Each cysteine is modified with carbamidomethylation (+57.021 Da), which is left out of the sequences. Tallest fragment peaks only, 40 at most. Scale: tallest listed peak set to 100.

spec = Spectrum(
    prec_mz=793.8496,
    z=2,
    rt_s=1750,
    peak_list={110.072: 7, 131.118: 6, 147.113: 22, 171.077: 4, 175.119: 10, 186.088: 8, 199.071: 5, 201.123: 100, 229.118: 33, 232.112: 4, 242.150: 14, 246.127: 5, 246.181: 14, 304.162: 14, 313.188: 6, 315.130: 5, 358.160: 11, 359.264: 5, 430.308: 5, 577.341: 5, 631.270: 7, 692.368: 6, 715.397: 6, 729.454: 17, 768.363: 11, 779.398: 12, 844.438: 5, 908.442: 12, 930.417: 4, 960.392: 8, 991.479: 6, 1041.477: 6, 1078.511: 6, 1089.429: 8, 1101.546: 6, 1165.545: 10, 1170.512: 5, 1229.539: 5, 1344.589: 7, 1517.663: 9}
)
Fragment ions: a2 at 201.123; b2 at 229.118; y1 at 147.113; y2 at 246.181; y7 at 779.398; y8 at 908.442; b3 at 358.160; y11-64 at 1165.545; y7-64 at 715.397; y10-64 at 1078.511; y6 at 692.368; y9-64 at 991.479; y11 at 1229.539; y8-64 at 844.438; y5 at 577.341; y3 at 359.264
Proposed sequence: DIESSM[Oxidation]ESDM[Oxidation]ALVK
Reliability: 99%
Elemental formula: C63H107N15O28S2 | Precursor mass error: -0.3 ppm | Explained intensity: 59% | Cleavages seen: 9 of 13 | Source protein: Microtubule-associated protein (MAP4, A0A8C0P3H4) | Order not shown by the fragments: D1-I2, S4-M6, M10-A11

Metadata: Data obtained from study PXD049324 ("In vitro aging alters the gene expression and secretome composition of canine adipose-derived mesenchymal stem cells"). Organism(s): Canis lupus familiaris. Experimental condition: strain: adipose-derived mesenchymal stem cells; material: secretome (conditioned culture medium); health: healthy donor; medium: serum-free DMEM low glucose, 48 h; extract: TCA/deoxycholate protein precipitation, trypsin digest. Proteolytic enzyme: trypsin. Mass spectrometer used: Q Exactive Plus.